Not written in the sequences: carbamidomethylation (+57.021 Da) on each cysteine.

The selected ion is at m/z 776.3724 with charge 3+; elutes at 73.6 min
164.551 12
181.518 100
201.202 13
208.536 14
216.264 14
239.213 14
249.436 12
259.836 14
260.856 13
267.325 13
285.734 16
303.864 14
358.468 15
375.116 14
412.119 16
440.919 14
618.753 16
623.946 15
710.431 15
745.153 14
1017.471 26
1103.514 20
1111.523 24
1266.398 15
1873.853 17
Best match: NLGGRDFDEVLFDHFAAEFK
Confidence: tentative, 60%
Other candidates: none
What each peak is: 1017.471 b18++; 1111.523 y9+; 1103.514 b10+

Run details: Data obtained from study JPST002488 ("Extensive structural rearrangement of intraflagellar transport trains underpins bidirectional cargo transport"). Sample: Chlamydomonas reinhardtii. The proteins had been digested by trypsin. Source instrument: Orbitrap Eclipse.